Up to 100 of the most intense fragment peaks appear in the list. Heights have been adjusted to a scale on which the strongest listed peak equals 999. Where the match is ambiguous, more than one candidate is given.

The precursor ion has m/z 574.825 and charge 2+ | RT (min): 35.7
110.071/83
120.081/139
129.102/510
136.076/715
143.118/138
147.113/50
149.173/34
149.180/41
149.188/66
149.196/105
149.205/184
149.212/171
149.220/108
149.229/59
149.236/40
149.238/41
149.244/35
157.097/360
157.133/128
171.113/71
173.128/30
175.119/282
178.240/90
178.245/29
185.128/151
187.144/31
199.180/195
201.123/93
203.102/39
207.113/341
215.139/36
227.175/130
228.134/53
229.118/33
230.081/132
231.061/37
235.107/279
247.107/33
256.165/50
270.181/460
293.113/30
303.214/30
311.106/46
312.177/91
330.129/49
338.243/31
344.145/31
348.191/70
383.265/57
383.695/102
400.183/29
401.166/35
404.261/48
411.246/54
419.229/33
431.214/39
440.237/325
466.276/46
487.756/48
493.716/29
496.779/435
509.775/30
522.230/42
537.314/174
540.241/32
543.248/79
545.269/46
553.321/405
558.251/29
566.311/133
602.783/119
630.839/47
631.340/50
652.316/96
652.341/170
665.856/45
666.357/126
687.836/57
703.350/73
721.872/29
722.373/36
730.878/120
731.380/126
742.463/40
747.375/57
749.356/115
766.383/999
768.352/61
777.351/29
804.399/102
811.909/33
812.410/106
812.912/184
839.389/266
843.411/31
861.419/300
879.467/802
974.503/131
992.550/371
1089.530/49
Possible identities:
- [Carbamyl]-ILINDAYKR | high
Elemental formula: C51H85N15O15
Calculated mass: 1147.6350 Da
Matched intensity: 54%
Source protein: Mitochondrial inner membrane m-AAA protease component AFG3L2 (AFG3L2, Q9Y4W6)
Order not fixed by the main ion series: none
Annotated peaks:
766.383  y6
879.467  y7
136.076  immonium Y
129.102  a1
270.181  b2
496.779  y8^2
992.550  y8
157.097  b1
207.113  internal AY-CO
440.237  y7^2
175.119  y1
235.107  internal AY
199.180  internal LI-CO
537.314  y4
652.341  y5
566.311  prec-NH3^2
227.175  internal LI
749.356  y6-NH3
383.695  y6^2
383.265  b3
228.134  internal IN
466.276  y3
303.214  y2

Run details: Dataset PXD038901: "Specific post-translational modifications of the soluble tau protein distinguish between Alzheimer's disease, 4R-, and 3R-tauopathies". Source organism: Homo sapiens. Sample details: material: post mortem brain cortex. The digestion used trypsin. MS/MS on Orbitrap Fusion Lumos, fragmentation by HCD.